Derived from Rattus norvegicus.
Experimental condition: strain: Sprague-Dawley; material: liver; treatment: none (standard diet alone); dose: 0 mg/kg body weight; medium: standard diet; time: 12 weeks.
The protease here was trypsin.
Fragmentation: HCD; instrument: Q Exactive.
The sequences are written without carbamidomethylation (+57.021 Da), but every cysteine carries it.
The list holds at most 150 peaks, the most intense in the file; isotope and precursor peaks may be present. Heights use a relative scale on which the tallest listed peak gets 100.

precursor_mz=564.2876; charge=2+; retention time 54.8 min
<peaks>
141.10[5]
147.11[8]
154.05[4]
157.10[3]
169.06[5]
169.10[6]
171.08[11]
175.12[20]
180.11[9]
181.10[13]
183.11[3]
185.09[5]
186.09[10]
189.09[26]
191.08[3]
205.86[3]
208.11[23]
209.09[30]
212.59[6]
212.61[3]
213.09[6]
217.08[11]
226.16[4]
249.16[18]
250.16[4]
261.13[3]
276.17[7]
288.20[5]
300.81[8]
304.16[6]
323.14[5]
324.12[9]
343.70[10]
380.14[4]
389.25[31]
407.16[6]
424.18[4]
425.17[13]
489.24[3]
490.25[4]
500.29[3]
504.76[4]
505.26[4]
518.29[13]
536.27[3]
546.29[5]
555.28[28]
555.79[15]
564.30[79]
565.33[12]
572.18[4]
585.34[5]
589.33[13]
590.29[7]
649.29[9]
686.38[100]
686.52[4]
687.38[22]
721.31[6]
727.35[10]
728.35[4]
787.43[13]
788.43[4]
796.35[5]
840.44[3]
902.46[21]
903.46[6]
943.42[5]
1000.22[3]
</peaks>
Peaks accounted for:
| m/z | ion |
|---|---|
| 276.17 | y2 |
| 389.25 | y3 |
| 518.29 | y4 |
| 589.33 | y5 |
| 686.38 | y6 |
| 343.70 | y6++ |
| 787.43 | y7 |
| 902.46 | y8 |
| 504.76 | b9++ |
| 500.29 | y4-H2O |
| 208.11 | b2-H2O |
| 209.09 | b2-NH3 |
| 323.14 | b3-H2O |
| 324.12 | b3-NH3 |
| 424.18 | b4-H2O |
| 425.17 | b4-NH3 |
| 721.31 | b7-H2O |
| 555.28 | parent-H2O++ |
| 141.10 | PA-CO internal |
| 169.10 | PA internal |
| 185.09 | PD-CO internal |
| 189.09 | DT-CO internal |
| 213.09 | PD internal |
| 217.08 | DT internal |
| 555.79 | parent-H2O++ isotope |
| 687.38 | y6 isotope |
| 788.43 | y7 isotope |
| 903.46 | y8 isotope |
Best match: QPDTPAELRT
Estimated probability: 99%
Bonds covered: 8 of 9 | Taxon: Rattus norvegicus | Residues the ladder does not order: Q1-P2